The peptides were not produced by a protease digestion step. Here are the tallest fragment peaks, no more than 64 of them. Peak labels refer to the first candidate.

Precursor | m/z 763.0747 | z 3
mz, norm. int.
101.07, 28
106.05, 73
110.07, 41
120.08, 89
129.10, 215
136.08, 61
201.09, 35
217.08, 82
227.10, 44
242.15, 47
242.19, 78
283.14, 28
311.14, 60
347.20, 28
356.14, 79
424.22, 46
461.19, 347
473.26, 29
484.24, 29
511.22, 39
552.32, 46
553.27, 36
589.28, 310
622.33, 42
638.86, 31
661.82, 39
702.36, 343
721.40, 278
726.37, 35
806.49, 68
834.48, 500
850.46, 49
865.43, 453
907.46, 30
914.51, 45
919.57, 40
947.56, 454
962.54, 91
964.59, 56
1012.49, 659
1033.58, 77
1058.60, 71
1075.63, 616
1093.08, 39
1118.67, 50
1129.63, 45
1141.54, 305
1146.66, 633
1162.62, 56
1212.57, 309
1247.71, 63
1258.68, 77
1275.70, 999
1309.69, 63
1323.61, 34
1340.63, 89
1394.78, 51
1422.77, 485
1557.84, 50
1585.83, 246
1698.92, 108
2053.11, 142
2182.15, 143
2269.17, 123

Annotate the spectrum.
106.05 is y1, 461.19 is y4, 589.28 is y5, 702.36 is y6, 865.43 is y7, 1012.49 is y8, 1141.54 is y9, 1212.57 is y10, 1340.63 is y11, 242.19 is b2, 622.33 is b5, 721.40 is b6, 834.48 is b7, 947.56 is b8, 1075.63 is b9, 1146.66 is b10, 1275.70 is b11, 1422.77 is b12, 1585.83 is b13, 1698.92 is b14, 962.54 is b16^2+, 2053.11 is b17, 2182.15 is b18, 217.08 is y2-H2O, 1323.61 is y11-NH3, 661.82 is y11-H2O^2+, 1058.60 is b9-NH3, 1129.63 is b10-NH3, 1258.68 is b11-NH3, 806.49 is a7, 919.57 is a8, 1118.67 is a10, 1247.71 is a11, 1394.78 is a12, 1557.84 is a13, 201.09 is AE internal, 227.10 is PE internal, 242.15 is IQ internal, 283.14 is FY-CO internal, 311.14 is FY internal, 356.14 is PEE internal, 424.22 is FYL internal, 484.24 is KPEE internal, 511.22 is AEFY internal, 552.32 is FYLK internal, 553.27 is EFYL internal, 101.07 is imm Q, 110.07 is imm H, 120.08 is imm F, 136.08 is imm Y

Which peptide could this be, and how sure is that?
IKENHVIIQAEFYLKPEES, probability 0.95

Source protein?
Major histocompatibility complex, class II, DR alpha (BOLA-DRA, F6QPB9), residues 43 to 61.

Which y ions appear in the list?
y1, y4, y5, y6, y7, y8, y9, y10 and y11.

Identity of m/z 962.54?
It is b16^2+ at m/z 962.54: the first 16 residues (IKENHVIIQAEFYLKP), charge 2+.

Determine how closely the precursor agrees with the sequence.
The calculated m/z comes out at 763.0705, for an error of +5.5 ppm.